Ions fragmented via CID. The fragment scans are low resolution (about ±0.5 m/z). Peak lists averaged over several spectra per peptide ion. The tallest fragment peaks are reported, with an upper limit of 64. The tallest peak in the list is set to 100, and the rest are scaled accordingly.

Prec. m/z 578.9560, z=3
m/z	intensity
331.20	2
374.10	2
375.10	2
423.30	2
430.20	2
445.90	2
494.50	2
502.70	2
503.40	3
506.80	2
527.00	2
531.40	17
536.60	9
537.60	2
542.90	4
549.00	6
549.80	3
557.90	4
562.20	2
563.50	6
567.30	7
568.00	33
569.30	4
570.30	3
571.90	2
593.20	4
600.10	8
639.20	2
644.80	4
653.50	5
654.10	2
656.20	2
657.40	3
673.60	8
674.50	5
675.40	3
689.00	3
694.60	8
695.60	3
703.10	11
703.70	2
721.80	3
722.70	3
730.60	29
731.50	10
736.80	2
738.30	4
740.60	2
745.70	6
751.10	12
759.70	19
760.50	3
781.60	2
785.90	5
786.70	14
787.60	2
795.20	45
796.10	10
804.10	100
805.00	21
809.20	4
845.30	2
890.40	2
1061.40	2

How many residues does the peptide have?
14 residues in total.

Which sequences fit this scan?
KFNFHGNC(cam)HYVLAK
Conf.: 0.99
Close rivals: none close

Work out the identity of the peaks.
531.40 -> y9 2+ | 600.10 -> y10 2+ | 673.60 -> y11 2+ | 804.10 -> y13 2+ | 536.60 -> y13 3+ | 571.90 -> b9 2+ | 653.50 -> b10 2+ | 703.10 -> b11 2+ | 759.70 -> b12 2+ | 795.20 -> b13 2+ | 657.40 -> b5-NH3 | 730.60 -> y6 or y12 2+

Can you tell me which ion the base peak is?
The signal at m/z 804.10 corresponds to y13 2+, namely the last 13 residues (FNFHGNCHYVLAK), charge 2+.